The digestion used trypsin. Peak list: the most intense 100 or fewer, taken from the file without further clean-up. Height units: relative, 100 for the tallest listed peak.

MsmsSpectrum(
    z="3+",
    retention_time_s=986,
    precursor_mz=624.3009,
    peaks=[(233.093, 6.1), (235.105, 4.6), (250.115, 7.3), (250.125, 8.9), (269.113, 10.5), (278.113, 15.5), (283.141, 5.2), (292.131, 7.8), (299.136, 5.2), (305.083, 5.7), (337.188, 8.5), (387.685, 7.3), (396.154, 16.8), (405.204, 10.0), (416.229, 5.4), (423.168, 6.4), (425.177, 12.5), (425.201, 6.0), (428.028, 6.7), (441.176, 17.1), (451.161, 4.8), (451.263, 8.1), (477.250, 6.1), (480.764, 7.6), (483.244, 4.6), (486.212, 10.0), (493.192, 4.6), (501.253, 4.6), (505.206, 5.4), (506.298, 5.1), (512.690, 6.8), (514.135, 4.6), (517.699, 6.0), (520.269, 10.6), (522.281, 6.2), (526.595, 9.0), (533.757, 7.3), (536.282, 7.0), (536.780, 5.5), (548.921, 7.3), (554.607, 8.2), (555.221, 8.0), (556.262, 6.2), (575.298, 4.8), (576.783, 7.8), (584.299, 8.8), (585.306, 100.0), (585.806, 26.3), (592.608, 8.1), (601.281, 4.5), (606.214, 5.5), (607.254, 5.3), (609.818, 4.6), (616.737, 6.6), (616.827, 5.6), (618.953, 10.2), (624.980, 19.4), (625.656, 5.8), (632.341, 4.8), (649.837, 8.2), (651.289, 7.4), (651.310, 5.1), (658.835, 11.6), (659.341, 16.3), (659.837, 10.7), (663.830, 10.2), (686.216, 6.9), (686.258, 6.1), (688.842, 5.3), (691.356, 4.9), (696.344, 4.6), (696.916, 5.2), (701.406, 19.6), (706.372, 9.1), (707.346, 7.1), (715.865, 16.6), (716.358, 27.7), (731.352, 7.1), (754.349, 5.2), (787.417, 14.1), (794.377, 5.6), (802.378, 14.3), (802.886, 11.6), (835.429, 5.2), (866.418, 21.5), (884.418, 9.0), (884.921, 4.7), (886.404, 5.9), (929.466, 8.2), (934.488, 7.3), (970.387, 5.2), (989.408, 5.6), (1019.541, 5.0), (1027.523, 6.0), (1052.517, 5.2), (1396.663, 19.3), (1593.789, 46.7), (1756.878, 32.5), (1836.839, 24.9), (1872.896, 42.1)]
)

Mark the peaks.
a2+ (250.115); b2+ (278.113); b3-H2O+ (423.168); b3+ (441.176); y3+ (451.263); b4+ (555.221); y9-NH3++ (576.783); y9++ (585.306); y9++ 13C (585.806); y10-H2O++ (649.837); y10++ (658.835); y10++ 13C (659.341); y10++ 13C2 (659.837); y5+ (701.406); y11-NH3++ (707.346); y11++ (715.865); y12+ (1593.789); y13+ (1756.878)

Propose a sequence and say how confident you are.
1. NYYNFPNEQHLYLR [very high]